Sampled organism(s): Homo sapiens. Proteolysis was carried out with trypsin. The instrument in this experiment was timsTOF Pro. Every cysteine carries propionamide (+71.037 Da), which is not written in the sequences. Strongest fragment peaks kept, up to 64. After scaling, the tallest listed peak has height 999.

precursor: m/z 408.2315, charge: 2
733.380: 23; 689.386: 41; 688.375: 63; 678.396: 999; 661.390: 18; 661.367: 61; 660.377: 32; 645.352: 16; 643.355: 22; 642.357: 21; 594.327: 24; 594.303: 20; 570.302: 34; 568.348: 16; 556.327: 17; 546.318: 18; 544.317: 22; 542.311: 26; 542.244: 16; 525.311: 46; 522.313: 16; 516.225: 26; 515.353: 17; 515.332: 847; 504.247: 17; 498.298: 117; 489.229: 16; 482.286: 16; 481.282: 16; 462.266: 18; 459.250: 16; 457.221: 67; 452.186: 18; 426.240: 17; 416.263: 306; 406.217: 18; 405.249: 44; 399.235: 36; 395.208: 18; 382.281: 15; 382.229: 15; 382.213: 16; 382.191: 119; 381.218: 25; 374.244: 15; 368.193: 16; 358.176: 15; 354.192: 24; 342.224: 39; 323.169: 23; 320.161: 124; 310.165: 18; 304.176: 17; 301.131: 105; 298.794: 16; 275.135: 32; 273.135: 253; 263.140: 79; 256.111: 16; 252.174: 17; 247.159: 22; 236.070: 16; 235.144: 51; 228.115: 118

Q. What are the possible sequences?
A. HYVGIAR 0.99

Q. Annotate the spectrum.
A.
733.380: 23 unknown; 689.386: 41 unknown; 688.375: 63 unknown; 678.396: 999 y6+; 661.390: 18 unknown; 661.367: 61 y6-NH3+; 660.377: 32 unknown; 645.352: 16 unknown; 643.355: 22 unknown; 642.357: 21 unknown; 594.327: 24 unknown; 594.303: 20 unknown; 570.302: 34 b5+; 568.348: 16 unknown; 556.327: 17 unknown; 546.318: 18 unknown; 544.317: 22 unknown; 542.311: 26 a5+; 542.244: 16 unknown; 525.311: 46 unknown; 522.313: 16 unknown; 516.225: 26 unknown; 515.353: 17 unknown; 515.332: 847 y5+; 504.247: 17 unknown; 498.298: 117 unknown; 489.229: 16 unknown; 482.286: 16 unknown; 481.282: 16 unknown; 462.266: 18 unknown; 459.250: 16 unknown; 457.221: 67 b4+; 452.186: 18 unknown; 426.240: 17 unknown; 416.263: 306 y4+; 406.217: 18 unknown; 405.249: 44 unknown; 399.235: 36 y4-NH3+; 395.208: 18 unknown; 382.281: 15 unknown; 382.229: 15 unknown; 382.213: 16 unknown; 382.191: 119 b3-H2O+; 381.218: 25 unknown; 374.244: 15 unknown; 368.193: 16 unknown; 358.176: 15 unknown; 354.192: 24 unknown; 342.224: 39 unknown; 323.169: 23 unknown; 320.161: 124 internal-YVG; 310.165: 18 unknown; 304.176: 17 unknown; 301.131: 105 b2+; 298.794: 16 unknown; 275.135: 32 unknown; 273.135: 253 a2+; 263.140: 79 internal-YV; 256.111: 16 unknown; 252.174: 17 unknown; 247.159: 22 unknown; 236.070: 16 unknown; 235.144: 51 internal-YV-CO; 228.115: 118 unknown

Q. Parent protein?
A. Reticulon-3 (RTN3, O95197), residues 1003 to 1009.

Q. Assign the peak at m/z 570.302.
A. m/z 570.302: b5+, the first 5 residues (HYVGI), charge 1+.

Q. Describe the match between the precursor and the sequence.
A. The computed m/z is 408.2298; the error is therefore +4.3 ppm.